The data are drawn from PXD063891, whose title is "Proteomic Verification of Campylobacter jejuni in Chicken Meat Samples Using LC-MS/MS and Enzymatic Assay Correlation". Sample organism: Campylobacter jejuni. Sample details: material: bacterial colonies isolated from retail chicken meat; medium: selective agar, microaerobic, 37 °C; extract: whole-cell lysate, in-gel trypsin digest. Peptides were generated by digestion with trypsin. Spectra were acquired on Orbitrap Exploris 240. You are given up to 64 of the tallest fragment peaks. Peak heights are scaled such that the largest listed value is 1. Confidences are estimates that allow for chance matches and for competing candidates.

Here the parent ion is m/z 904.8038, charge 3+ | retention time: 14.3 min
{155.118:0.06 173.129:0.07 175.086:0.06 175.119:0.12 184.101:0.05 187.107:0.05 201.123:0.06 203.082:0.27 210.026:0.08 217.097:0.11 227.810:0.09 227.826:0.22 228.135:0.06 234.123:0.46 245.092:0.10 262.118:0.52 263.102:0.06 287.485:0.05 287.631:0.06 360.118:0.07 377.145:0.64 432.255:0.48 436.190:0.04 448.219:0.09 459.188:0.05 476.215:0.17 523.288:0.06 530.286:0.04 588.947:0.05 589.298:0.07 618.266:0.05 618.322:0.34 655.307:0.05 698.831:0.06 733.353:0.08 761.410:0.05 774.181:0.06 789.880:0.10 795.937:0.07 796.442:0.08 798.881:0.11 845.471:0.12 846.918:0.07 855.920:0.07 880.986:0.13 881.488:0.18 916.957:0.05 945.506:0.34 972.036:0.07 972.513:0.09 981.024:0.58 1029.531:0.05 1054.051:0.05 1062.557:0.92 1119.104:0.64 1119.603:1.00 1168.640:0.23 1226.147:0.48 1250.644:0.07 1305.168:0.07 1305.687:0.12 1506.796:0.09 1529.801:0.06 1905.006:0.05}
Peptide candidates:
1. NFDVLYAEAVALRGSFLLDADGTVR | 0.70
2. NFDVLYAEAVALRGSFLIDADGTVR | 0.25
Interpreted peaks (best match): 175.12 (y1+); 432.26 (y4+); 618.32 (y6+); 733.35 (y7+); 1250.64 (y12+); 795.94 (y15++); 845.47 (y16++); 880.99 (y17++); 945.51 (y18++); 981.02 (y19++); 1062.56 (y20++); 1119.10 (y21++); 1168.64 (y22++); 1226.15 (y23++); 262.12 (b2+); 377.15 (b3+); 476.22 (b4+); 589.30 (b5+); 972.51 (y19-NH3++); 1054.05 (y20-NH3++); 245.09 (b2-NH3+); 360.12 (b3-NH3+); 459.19 (b4-NH3+); 234.12 (a2+); 448.22 (a4+); 173.13 (int TV-CO); 201.12 (int TV); 263.10 (int FD); 796.44 (y15++ isotope); 881.49 (y17++ isotope); 1119.60 (y21++ isotope)